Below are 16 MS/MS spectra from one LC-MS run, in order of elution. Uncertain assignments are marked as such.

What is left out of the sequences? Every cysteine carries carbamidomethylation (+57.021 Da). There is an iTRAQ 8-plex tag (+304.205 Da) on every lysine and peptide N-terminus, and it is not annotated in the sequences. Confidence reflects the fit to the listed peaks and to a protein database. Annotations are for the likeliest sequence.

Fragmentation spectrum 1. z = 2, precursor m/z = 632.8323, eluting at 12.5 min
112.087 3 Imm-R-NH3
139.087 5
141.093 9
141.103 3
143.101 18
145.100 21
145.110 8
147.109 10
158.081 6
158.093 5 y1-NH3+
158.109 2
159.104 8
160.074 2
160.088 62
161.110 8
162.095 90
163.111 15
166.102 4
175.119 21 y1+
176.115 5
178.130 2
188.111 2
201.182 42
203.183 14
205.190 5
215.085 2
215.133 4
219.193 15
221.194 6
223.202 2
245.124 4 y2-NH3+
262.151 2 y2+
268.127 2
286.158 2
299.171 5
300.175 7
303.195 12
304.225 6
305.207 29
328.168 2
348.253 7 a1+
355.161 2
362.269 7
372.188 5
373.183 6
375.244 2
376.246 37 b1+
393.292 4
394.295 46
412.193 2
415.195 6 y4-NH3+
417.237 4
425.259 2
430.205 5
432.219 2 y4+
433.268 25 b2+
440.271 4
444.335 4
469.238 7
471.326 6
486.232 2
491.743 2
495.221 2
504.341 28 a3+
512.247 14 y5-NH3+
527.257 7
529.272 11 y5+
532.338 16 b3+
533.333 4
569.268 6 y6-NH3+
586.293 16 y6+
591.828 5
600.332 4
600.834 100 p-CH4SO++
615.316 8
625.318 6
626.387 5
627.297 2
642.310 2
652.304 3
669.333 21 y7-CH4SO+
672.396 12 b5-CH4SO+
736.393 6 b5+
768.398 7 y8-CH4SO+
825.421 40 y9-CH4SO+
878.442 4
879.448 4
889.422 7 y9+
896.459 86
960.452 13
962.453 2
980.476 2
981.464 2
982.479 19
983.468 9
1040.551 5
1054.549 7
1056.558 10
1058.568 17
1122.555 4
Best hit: AGVM[Oxidation]GPP[Oxidation]GSR 0.75

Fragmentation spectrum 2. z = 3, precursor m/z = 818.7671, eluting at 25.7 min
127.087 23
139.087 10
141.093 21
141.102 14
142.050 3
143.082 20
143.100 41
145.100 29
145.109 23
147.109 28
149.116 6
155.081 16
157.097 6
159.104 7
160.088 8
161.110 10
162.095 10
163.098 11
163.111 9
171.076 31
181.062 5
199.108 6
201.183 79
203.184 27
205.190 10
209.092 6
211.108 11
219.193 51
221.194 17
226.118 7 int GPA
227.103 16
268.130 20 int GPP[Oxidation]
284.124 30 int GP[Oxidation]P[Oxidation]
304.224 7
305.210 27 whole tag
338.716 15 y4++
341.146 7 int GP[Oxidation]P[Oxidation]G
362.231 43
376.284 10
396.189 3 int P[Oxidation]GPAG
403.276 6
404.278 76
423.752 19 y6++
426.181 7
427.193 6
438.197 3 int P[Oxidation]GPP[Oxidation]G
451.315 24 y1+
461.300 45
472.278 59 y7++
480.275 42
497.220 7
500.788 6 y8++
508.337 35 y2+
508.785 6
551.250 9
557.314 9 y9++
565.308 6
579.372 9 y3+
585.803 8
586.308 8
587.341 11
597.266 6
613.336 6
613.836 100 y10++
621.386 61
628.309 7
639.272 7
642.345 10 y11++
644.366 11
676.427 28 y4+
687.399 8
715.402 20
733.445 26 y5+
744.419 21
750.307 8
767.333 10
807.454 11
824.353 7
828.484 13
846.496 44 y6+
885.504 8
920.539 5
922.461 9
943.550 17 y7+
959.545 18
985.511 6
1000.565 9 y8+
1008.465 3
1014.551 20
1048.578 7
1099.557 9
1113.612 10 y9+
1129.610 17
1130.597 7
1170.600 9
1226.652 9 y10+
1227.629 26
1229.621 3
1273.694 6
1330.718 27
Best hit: TGPP[Oxidation]GPSGISGP[Oxidation]P[Oxidation]GPP[Oxidation]GPAGK 0.55 or TGPP[Oxidation]GPSGISGPP[Oxidation]GP[Oxidation]P[Oxidation]GPAGK 0.10
Too few site-determining ions to place the modification firmly.

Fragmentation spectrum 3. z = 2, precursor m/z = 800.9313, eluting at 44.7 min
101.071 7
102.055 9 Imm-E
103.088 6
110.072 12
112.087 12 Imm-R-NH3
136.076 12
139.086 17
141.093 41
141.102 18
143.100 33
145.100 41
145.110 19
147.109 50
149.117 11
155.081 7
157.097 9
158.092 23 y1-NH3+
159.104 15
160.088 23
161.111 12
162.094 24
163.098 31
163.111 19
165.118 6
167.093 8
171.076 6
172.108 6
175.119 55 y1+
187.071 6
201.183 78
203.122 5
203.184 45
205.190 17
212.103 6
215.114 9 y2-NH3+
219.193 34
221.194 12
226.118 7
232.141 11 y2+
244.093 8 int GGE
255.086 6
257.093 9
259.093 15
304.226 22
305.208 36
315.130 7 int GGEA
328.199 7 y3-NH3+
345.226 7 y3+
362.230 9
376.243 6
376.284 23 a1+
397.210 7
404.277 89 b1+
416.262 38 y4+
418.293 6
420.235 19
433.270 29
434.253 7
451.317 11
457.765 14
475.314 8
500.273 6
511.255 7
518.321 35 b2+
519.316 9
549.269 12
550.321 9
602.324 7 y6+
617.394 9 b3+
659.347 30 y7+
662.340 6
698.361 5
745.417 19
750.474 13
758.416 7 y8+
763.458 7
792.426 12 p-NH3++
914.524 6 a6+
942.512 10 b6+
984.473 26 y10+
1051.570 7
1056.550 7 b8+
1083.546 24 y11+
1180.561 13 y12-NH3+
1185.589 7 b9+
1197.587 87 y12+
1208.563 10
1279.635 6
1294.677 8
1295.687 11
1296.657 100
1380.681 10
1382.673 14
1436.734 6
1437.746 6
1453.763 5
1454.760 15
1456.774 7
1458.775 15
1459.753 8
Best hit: VNVD[Dehydrated]EVGGEALGR 0.45 or VNVDE[Dehydrated]VGGEALGR 0.40
Too few site-determining ions to place the modification firmly.

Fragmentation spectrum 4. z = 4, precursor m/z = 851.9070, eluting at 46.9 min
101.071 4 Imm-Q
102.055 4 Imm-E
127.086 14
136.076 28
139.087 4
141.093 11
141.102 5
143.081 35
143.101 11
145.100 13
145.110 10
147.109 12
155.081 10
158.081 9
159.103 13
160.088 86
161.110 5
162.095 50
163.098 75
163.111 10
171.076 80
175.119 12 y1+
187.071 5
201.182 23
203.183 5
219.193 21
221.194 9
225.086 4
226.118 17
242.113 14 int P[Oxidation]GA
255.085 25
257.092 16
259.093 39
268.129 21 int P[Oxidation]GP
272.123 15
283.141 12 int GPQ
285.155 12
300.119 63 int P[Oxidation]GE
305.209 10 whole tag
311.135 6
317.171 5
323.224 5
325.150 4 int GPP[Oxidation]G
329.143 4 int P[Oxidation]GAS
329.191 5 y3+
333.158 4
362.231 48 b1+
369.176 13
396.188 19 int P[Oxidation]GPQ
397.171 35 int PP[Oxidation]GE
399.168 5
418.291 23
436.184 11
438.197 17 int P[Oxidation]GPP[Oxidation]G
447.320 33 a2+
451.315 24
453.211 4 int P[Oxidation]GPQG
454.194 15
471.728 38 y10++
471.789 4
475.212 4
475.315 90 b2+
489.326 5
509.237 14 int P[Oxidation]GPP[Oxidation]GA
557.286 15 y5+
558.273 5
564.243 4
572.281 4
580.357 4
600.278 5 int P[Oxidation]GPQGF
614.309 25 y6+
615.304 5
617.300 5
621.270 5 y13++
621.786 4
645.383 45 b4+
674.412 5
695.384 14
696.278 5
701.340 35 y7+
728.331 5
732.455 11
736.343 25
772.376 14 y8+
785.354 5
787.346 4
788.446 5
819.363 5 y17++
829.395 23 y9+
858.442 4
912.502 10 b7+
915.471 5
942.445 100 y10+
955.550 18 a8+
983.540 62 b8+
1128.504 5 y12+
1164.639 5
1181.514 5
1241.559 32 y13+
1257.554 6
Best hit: GLP[Oxidation]GPP[Oxidation]GAP[Oxidation]GPQGFQGPP[Oxidation]GEP[Oxidation]GEP[Oxidation]GASGPMGPR 0.65

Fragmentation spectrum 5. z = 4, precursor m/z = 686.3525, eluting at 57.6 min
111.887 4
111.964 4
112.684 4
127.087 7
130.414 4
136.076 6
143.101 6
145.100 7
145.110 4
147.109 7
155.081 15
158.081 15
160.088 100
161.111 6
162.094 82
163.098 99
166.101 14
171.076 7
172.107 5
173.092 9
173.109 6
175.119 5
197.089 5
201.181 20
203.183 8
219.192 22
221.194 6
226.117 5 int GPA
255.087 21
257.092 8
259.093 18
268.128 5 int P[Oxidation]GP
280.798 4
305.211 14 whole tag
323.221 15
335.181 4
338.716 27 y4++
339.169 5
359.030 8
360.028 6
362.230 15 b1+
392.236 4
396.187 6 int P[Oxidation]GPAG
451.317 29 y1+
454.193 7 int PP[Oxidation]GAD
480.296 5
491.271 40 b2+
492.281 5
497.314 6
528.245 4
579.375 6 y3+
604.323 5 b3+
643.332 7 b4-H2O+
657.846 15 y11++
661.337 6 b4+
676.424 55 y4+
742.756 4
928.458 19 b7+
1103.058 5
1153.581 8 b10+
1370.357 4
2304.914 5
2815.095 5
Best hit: GEP[Oxidation]GPP[Oxidation]GPAGFAGPP[Oxidation]GADGQPGAK 0.35

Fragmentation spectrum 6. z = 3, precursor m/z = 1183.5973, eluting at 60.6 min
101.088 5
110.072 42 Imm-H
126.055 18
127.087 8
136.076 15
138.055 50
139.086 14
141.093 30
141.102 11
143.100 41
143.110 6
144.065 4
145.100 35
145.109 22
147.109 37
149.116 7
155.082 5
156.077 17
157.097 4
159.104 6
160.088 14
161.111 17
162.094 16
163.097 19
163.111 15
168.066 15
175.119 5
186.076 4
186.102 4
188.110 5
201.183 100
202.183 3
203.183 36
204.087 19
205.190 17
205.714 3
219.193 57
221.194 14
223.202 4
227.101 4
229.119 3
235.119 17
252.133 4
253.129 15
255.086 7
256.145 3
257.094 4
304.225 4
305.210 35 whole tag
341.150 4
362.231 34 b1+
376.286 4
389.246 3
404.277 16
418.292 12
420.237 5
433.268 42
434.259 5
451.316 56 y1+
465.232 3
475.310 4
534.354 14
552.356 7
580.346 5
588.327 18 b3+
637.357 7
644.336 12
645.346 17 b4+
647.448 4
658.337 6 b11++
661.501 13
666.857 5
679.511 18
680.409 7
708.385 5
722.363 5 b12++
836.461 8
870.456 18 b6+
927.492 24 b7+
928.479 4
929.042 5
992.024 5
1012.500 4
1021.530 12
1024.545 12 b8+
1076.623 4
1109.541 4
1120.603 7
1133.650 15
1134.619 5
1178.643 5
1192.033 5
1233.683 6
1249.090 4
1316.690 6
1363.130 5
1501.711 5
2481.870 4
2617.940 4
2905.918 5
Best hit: GPEGPQGPPGHQGPP[Oxidation]GPDECEILDIIMK via the M+2 peak 0.45 or GPEGPQGPPGHQGPPGPDECEILDIIM[Oxidation]K via the M+2 peak 0.20
Too few site-determining ions to place the modification firmly.

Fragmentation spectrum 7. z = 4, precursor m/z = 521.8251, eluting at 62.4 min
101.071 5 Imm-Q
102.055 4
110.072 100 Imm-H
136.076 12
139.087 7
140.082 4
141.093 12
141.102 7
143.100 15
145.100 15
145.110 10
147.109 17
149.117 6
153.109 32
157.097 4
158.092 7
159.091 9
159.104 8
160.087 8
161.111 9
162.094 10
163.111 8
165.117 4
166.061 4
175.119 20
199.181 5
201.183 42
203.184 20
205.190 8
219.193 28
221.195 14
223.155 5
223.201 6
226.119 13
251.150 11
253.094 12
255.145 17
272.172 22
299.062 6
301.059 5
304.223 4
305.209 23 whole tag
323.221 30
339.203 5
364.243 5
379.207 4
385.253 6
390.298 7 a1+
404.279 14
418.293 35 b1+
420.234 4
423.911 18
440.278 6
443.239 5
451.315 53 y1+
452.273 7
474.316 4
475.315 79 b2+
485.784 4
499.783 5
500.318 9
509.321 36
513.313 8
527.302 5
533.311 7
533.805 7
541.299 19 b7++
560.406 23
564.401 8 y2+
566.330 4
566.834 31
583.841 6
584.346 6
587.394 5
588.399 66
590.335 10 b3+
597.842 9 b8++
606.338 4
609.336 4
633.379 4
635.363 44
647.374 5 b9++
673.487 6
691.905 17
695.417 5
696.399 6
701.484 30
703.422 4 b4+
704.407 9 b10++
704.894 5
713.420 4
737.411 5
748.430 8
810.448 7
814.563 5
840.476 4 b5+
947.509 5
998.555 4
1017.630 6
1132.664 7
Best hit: IGDLHP[Oxidation]QIVNLLK 0.70

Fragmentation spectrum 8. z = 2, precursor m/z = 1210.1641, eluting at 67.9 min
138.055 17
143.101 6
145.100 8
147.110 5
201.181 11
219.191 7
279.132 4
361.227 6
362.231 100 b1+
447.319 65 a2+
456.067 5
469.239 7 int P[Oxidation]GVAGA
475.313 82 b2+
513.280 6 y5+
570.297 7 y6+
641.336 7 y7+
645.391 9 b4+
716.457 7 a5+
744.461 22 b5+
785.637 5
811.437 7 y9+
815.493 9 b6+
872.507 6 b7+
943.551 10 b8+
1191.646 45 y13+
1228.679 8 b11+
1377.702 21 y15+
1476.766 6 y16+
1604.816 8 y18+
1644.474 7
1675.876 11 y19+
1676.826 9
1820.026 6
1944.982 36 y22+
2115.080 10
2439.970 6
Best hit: GLP[Oxidation]GVAGAVGEP[Oxidation]GPLGIAGPP[Oxidation]GAR 0.65

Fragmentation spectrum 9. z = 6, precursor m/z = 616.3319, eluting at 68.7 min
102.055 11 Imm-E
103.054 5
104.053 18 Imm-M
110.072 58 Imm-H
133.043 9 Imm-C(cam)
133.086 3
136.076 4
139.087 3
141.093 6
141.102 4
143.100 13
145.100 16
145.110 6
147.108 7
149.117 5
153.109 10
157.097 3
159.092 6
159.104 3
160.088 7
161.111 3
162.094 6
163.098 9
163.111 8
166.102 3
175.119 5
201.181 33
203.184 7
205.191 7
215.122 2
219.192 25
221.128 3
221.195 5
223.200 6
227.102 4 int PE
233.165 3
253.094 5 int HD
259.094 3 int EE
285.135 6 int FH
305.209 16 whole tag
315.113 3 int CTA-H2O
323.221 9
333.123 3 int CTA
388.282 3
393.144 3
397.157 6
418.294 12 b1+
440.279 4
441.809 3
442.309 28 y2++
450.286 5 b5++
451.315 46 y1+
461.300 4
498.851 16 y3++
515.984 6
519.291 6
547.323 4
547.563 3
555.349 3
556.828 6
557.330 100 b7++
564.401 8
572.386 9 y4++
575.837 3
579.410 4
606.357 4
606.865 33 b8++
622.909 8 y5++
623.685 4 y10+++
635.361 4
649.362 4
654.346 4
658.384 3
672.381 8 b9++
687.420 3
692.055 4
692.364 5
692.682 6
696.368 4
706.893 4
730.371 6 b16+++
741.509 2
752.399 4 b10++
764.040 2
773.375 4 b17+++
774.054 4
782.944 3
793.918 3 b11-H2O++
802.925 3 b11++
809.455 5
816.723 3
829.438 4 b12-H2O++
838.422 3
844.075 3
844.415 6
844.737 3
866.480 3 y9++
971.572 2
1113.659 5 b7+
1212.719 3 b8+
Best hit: LVRPEVDVMCTAFHDNEETFLKK via the M+2 peak 0.50 or LVRPEVDVMCTAFHDN[Deamidated]EETFLKK via the M+1 peak 0.45
A deamidated peptide is hard to tell from a heavier isotope of the unmodified one.

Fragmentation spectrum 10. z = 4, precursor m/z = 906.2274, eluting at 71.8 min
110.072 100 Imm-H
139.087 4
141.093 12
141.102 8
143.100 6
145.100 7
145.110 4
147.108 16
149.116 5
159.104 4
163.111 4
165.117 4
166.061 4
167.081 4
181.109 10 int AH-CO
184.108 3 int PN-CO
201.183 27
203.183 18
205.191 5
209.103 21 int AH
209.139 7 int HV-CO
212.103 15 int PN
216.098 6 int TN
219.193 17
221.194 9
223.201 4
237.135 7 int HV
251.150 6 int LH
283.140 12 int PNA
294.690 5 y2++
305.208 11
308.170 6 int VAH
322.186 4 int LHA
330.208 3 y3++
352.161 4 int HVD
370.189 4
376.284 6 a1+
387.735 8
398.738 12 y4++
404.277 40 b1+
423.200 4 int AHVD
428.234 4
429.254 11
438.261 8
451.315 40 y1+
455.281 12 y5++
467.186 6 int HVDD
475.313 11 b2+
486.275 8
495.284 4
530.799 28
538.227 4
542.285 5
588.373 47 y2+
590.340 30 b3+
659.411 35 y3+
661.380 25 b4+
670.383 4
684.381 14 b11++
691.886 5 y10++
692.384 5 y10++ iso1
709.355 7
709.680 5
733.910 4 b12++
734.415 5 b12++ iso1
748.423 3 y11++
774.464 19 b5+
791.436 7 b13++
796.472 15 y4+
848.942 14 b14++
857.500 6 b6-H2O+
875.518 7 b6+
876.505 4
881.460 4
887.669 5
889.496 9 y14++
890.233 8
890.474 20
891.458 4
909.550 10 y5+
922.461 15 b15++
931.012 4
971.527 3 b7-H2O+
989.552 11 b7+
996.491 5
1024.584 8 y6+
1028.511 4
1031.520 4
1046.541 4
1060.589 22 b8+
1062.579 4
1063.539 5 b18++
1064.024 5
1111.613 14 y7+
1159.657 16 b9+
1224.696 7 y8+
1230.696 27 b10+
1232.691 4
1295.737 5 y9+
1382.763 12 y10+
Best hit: VADALTNAVAHVDDM[Oxidation]PNALSALSDLHAHK via the M+1 peak 0.85

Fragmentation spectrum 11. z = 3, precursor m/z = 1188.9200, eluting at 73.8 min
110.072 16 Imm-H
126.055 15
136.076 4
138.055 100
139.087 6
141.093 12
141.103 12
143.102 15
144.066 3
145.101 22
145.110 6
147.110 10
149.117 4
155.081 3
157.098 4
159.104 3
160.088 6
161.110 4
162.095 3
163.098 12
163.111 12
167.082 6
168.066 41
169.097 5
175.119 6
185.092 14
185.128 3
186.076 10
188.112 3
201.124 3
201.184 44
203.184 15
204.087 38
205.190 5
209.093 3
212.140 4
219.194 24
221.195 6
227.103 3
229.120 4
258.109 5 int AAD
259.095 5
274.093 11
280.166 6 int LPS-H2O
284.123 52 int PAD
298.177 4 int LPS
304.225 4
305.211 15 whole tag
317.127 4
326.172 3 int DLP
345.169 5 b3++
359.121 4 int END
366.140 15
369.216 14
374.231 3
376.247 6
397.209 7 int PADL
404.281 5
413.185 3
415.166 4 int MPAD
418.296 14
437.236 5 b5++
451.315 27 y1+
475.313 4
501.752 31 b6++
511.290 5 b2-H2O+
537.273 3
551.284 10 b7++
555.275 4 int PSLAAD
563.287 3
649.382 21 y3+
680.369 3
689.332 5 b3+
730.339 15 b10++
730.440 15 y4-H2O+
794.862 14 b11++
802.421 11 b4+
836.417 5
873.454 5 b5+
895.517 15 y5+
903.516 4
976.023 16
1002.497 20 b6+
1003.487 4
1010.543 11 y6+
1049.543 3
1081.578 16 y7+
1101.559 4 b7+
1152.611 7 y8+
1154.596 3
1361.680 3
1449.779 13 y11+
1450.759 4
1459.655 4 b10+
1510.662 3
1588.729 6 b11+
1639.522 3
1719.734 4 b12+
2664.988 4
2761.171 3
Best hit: SHCIAEVENDEMPADLPSLAADFVE[Dehydrated]SK 0.75 or SHCIAEVENDEMPADLPSLAADFVES[Dehydrated]K 0.15
Too few site-determining ions to place the modification firmly.

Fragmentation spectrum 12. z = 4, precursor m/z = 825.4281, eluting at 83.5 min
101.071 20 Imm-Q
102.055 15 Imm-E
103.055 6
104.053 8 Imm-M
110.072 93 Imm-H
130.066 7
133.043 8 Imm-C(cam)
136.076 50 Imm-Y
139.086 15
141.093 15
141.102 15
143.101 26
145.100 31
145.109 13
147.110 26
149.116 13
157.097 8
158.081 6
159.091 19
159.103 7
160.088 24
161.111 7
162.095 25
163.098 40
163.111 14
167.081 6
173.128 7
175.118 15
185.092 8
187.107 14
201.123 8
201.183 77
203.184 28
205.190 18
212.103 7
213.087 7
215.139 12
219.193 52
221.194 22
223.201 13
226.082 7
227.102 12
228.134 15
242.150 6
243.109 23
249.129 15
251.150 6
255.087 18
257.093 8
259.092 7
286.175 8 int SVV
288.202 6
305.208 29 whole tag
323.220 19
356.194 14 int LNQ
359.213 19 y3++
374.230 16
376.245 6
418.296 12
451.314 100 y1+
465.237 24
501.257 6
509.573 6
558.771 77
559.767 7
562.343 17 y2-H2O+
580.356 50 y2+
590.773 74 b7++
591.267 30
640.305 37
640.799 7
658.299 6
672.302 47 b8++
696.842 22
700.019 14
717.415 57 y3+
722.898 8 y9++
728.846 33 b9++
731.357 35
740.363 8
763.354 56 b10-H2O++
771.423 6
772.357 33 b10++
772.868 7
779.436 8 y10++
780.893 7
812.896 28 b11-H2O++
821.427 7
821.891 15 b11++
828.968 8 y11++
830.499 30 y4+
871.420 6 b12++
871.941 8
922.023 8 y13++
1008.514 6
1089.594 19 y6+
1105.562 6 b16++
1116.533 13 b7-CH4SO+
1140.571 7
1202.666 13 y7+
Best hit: RM[Oxidation]PCAEDYLSVVLNQLCVLHEK 0.50 or RMP[Oxidation]CAEDYLSVVLNQLCVLHEK 0.20
Too few site-determining ions to place the modification firmly.

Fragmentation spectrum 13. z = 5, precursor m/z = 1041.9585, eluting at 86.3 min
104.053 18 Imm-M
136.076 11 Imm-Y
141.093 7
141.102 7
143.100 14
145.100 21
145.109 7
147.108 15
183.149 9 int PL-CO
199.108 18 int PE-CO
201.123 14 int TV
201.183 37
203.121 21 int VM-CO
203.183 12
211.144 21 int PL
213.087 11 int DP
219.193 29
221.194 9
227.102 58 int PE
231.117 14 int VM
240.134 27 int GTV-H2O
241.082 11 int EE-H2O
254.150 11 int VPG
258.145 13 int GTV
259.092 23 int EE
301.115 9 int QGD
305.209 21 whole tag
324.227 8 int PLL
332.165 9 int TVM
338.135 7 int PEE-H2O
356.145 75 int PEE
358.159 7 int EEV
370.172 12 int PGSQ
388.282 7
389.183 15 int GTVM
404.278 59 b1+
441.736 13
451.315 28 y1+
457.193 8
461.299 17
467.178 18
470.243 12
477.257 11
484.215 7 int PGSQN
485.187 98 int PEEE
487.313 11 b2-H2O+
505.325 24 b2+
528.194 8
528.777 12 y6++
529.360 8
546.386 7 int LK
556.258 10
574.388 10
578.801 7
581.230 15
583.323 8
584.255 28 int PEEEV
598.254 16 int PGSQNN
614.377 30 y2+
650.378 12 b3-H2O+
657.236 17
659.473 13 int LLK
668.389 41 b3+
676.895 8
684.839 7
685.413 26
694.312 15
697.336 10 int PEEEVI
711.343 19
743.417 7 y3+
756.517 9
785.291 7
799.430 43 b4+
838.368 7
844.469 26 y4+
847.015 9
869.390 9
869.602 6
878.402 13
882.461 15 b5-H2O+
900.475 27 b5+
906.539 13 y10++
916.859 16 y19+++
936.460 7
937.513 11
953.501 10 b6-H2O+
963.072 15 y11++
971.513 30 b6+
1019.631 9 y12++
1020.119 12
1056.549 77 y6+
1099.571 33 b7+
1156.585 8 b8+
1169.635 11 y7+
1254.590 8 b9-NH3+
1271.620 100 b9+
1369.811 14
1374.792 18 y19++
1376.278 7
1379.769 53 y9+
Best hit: VTYMTAQGDPEEEVIGTVMVPGSQNNLLLKPLLPDTEYK via the M+3 peak 0.90

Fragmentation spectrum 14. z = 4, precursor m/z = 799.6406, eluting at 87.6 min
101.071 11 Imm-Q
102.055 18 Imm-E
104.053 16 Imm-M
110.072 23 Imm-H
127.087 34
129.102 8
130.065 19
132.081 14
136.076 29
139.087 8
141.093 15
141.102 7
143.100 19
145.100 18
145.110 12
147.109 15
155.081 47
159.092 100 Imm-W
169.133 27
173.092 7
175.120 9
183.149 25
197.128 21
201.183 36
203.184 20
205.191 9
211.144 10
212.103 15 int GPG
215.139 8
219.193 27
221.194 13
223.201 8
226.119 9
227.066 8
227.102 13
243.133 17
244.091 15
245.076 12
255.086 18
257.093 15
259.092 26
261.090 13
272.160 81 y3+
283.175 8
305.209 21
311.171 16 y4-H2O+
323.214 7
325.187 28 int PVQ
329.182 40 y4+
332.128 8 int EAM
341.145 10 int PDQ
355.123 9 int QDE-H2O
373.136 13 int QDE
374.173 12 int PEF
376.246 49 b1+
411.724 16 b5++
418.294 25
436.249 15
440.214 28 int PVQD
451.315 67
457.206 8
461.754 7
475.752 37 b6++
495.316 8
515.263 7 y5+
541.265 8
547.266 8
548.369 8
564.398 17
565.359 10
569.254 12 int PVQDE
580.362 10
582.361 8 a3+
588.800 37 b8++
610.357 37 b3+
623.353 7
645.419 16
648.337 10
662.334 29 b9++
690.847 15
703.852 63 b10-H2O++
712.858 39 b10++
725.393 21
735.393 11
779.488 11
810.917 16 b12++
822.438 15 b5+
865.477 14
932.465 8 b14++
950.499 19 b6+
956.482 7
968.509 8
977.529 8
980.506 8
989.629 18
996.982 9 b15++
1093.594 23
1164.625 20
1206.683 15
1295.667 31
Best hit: APHPDQPEFTPVQDELEAMELWGPGV via the M+2 peak 0.99

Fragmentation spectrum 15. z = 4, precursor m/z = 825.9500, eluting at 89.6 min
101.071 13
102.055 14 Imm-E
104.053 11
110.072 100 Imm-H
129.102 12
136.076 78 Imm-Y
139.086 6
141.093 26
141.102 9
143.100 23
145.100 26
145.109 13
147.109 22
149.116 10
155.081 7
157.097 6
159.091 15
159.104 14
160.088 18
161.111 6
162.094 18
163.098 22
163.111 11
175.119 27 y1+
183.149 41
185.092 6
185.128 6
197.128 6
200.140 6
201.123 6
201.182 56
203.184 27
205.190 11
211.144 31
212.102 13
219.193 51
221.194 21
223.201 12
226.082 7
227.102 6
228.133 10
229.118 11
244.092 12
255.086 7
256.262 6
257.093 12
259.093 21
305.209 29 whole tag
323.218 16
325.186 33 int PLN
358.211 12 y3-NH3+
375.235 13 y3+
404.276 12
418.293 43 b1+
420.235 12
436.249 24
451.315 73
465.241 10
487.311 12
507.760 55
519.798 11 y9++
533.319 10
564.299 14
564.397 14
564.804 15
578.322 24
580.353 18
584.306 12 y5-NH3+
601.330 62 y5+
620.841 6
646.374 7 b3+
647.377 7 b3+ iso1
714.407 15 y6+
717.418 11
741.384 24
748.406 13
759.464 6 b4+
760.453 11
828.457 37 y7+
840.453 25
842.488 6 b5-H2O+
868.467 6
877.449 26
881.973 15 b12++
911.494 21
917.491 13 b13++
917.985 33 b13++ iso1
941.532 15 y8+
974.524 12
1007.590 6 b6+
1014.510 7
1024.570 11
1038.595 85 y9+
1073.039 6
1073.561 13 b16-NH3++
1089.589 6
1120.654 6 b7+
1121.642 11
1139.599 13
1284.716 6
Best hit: LNNLTFLYLDHNALESVPLNLPESLR via the M+1 peak 0.45 or LN[Deamidated]NLTFLYLDHNALESVPLNLPESLR 0.20 or LNNLTFLYLDHN[Deamidated]ALESVPLNLPESLR 0.10

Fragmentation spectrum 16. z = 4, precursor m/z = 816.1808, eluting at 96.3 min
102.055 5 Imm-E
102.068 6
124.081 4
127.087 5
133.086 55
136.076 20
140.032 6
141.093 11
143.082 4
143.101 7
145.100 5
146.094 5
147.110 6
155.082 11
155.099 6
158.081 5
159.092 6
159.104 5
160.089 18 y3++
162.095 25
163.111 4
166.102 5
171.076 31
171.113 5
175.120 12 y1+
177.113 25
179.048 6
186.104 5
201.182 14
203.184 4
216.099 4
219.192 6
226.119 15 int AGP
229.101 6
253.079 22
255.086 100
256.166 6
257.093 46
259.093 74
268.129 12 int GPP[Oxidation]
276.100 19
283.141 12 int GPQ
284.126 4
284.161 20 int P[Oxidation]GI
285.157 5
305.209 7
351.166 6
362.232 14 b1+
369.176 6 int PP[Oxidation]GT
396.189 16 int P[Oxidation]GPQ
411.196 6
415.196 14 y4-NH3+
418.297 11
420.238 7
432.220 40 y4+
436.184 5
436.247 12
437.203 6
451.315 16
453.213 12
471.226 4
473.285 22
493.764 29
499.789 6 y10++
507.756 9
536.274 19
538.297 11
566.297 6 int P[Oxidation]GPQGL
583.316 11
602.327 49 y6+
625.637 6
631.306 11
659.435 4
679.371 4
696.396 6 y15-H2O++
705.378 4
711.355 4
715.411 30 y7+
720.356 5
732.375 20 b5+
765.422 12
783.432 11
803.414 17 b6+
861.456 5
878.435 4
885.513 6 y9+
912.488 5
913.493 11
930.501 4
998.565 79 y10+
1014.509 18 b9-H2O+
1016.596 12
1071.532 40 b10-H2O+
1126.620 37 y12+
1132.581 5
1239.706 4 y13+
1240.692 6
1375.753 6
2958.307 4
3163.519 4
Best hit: GPSGEAGTAGPP[Oxidation]GTP[Oxidation]GPQGLLGAP[Oxidation]GILGLP[Oxidation]GSR 0.30

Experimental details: The biological source of the sample is Homo sapiens. Recorded for this sample: material: uterosacral ligament connective tissue. Peptides were produced with trypsin as the protease. Instrument used: Q Exactive.